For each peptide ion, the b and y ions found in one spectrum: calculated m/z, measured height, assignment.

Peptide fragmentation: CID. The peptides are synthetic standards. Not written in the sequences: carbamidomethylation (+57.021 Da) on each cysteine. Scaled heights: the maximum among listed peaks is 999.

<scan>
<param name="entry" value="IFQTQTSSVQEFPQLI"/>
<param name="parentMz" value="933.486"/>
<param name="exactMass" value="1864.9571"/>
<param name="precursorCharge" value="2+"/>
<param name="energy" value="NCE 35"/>
<peak_list>
<Peak x="1621.786" relInt="44" label="b14"/>
<Peak x="1605.812" relInt="2" label="y14"/>
<Peak x="1493.727" relInt="14" label="b13"/>
<Peak x="1477.753" relInt="75" label="y13"/>
<Peak x="1396.674" relInt="999" label="b12"/>
<Peak x="1376.706" relInt="28" label="y12"/>
<Peak x="1249.606" relInt="659" label="b11"/>
<Peak x="1248.647" relInt="164" label="y11"/>
<Peak x="1147.599" relInt="153" label="y10"/>
<Peak x="1120.563" relInt="190" label="b10"/>
<Peak x="1060.567" relInt="232" label="y9"/>
<Peak x="992.505" relInt="362" label="b9"/>
<Peak x="973.535" relInt="105" label="y8"/>
<Peak x="893.436" relInt="71" label="b8"/>
<Peak x="874.467" relInt="889" label="y7"/>
<Peak x="806.404" relInt="106" label="b7"/>
<Peak x="746.408" relInt="123" label="y6"/>
<Peak x="719.372" relInt="91" label="b6"/>
<Peak x="618.325" relInt="265" label="b5"/>
<Peak x="617.366" relInt="589" label="y5"/>
<Peak x="490.266" relInt="28" label="b4"/>
<Peak x="470.297" relInt="761" label="y4"/>
<Peak x="389.218" relInt="42" label="b3"/>
<Peak x="373.245" relInt="24" label="y3"/>
</peak_list>
</scan>

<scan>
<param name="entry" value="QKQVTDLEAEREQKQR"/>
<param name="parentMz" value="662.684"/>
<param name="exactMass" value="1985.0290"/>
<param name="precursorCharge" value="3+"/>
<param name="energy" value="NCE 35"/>
<peak_list>
<Peak x="1555.771" relInt="1" label="b13"/>
<Peak x="1427.713" relInt="1" label="b12"/>
<Peak x="1286.681" relInt="1" label="y10"/>
<Peak x="1173.597" relInt="1" label="y9"/>
<Peak x="1142.569" relInt="1" label="b10"/>
<Peak x="1044.554" relInt="2" label="y8"/>
<Peak x="1013.526" relInt="1" label="b9"/>
<Peak x="973.517" relInt="1" label="y7"/>
<Peak x="942.489" relInt="3" label="b8"/>
<Peak x="929.492" relInt="6" label="y15++"/>
<Peak x="906.466" relInt="22" label="b15++"/>
<Peak x="865.445" relInt="999" label="y14++"/>
<Peak x="844.475" relInt="5" label="y6"/>
<Peak x="842.437" relInt="3" label="b14++"/>
<Peak x="813.446" relInt="1" label="b7"/>
<Peak x="801.416" relInt="629" label="y13++"/>
<Peak x="778.389" relInt="5" label="b13++"/>
<Peak x="751.882" relInt="439" label="y12++"/>
<Peak x="714.360" relInt="5" label="b12++"/>
<Peak x="701.358" relInt="136" label="y11++"/>
<Peak x="700.362" relInt="7" label="b6"/>
<Peak x="688.374" relInt="10" label="y5"/>
<Peak x="649.839" relInt="1" label="b11++"/>
<Peak x="643.844" relInt="156" label="y10++"/>
<Peak x="587.302" relInt="35" label="y9++"/>
<Peak x="585.336" relInt="8" label="b5"/>
<Peak x="571.788" relInt="114" label="b10++"/>
<Peak x="559.331" relInt="22" label="y4"/>
<Peak x="522.781" relInt="6" label="y8++"/>
<Peak x="507.267" relInt="1" label="b9++"/>
<Peak x="487.262" relInt="13" label="y7++"/>
<Peak x="484.288" relInt="2" label="b4"/>
<Peak x="431.272" relInt="6" label="y3"/>
<Peak x="422.741" relInt="64" label="y6++"/>
<Peak x="407.227" relInt="1" label="b7++"/>
<Peak x="385.219" relInt="7" label="b3"/>
<Peak x="303.178" relInt="5" label="y2"/>
<Peak x="293.171" relInt="1" label="b5++"/>
<Peak x="280.169" relInt="2" label="y4++"/>
<Peak x="257.161" relInt="4" label="b2"/>
<Peak x="216.140" relInt="1" label="y3++"/>
<Peak x="193.113" relInt="1" label="b3++"/>
</peak_list>
</scan>

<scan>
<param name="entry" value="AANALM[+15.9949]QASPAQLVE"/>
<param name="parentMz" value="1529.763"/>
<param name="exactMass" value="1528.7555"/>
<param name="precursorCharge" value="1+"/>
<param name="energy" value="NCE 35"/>
<peak_list>
<Peak x="1458.726" relInt="5" label="y14"/>
<Peak x="1387.689" relInt="68" label="y13"/>
<Peak x="1382.710" relInt="999" label="b14"/>
<Peak x="1283.641" relInt="642" label="b13"/>
<Peak x="1273.646" relInt="35" label="y12"/>
<Peak x="1202.609" relInt="74" label="y11"/>
<Peak x="1170.557" relInt="268" label="b12"/>
<Peak x="1089.525" relInt="114" label="y10"/>
<Peak x="1042.499" relInt="129" label="b11"/>
<Peak x="971.461" relInt="16" label="b10"/>
<Peak x="942.489" relInt="114" label="y9"/>
<Peak x="874.409" relInt="335" label="b9"/>
<Peak x="814.430" relInt="29" label="y8"/>
<Peak x="787.377" relInt="122" label="b8"/>
<Peak x="743.393" relInt="166" label="y7"/>
<Peak x="716.340" relInt="45" label="b7"/>
<Peak x="656.361" relInt="184" label="y6"/>
<Peak x="588.281" relInt="12" label="b6"/>
<Peak x="559.309" relInt="2" label="y5"/>
<Peak x="488.271" relInt="2" label="y4"/>
<Peak x="441.246" relInt="2" label="b5"/>
</peak_list>
</scan>

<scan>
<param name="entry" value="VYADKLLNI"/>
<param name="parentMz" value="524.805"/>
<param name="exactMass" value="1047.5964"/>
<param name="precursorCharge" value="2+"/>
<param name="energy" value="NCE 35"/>
<peak_list>
<Peak x="949.535" relInt="59" label="y8"/>
<Peak x="917.509" relInt="71" label="b8"/>
<Peak x="803.466" relInt="194" label="b7"/>
<Peak x="786.472" relInt="999" label="y7"/>
<Peak x="715.435" relInt="137" label="y6"/>
<Peak x="690.382" relInt="37" label="b6"/>
<Peak x="600.408" relInt="29" label="y5"/>
<Peak x="577.298" relInt="18" label="b5"/>
<Peak x="475.271" relInt="63" label="y8++"/>
<Peak x="472.313" relInt="35" label="y4"/>
<Peak x="459.258" relInt="245" label="b8++"/>
<Peak x="449.203" relInt="38" label="b4"/>
<Peak x="359.229" relInt="19" label="y3"/>
<Peak x="358.221" relInt="1" label="y6++"/>
<Peak x="334.176" relInt="49" label="b3"/>
<Peak x="289.153" relInt="5" label="b5++"/>
<Peak x="263.139" relInt="347" label="b2"/>
<Peak x="246.145" relInt="81" label="y2"/>
</peak_list>
</scan>

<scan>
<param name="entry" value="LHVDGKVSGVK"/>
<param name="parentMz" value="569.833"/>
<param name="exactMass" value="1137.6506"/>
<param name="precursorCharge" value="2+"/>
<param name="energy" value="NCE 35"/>
<peak_list>
<Peak x="1025.574" relInt="4" label="y10"/>
<Peak x="992.552" relInt="125" label="b10"/>
<Peak x="893.484" relInt="23" label="b9"/>
<Peak x="888.515" relInt="999" label="y9"/>
<Peak x="836.462" relInt="19" label="b8"/>
<Peak x="789.446" relInt="420" label="y8"/>
<Peak x="749.430" relInt="42" label="b7"/>
<Peak x="674.420" relInt="151" label="y7"/>
<Peak x="650.362" relInt="28" label="b6"/>
<Peak x="617.398" relInt="18" label="y6"/>
<Peak x="522.267" relInt="25" label="b5"/>
<Peak x="513.291" relInt="542" label="y10++"/>
<Peak x="496.780" relInt="63" label="b10++"/>
<Peak x="489.303" relInt="55" label="y5"/>
<Peak x="465.246" relInt="90" label="b4"/>
<Peak x="447.246" relInt="59" label="b9++"/>
<Peak x="444.761" relInt="26" label="y9++"/>
<Peak x="395.227" relInt="14" label="y8++"/>
<Peak x="390.235" relInt="49" label="y4"/>
<Peak x="375.219" relInt="7" label="b7++"/>
<Peak x="350.219" relInt="197" label="b3"/>
<Peak x="337.713" relInt="9" label="y7++"/>
<Peak x="325.685" relInt="3" label="b6++"/>
<Peak x="309.203" relInt="1" label="y6++"/>
<Peak x="303.203" relInt="14" label="y3"/>
<Peak x="251.150" relInt="513" label="b2"/>
<Peak x="246.181" relInt="8" label="y2"/>
<Peak x="245.155" relInt="5" label="y5++"/>
</peak_list>
</scan>

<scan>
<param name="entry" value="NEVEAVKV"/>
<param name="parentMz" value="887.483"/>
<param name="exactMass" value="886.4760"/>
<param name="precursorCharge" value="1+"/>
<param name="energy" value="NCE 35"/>
<peak_list>
<Peak x="773.440" relInt="37" label="y7"/>
<Peak x="770.404" relInt="256" label="b7"/>
<Peak x="644.398" relInt="354" label="y6"/>
<Peak x="642.309" relInt="975" label="b6"/>
<Peak x="545.329" relInt="173" label="y5"/>
<Peak x="543.241" relInt="999" label="b5"/>
<Peak x="472.204" relInt="195" label="b4"/>
<Peak x="416.287" relInt="193" label="y4"/>
<Peak x="345.250" relInt="104" label="y3"/>
<Peak x="343.161" relInt="360" label="b3"/>
</peak_list>
</scan>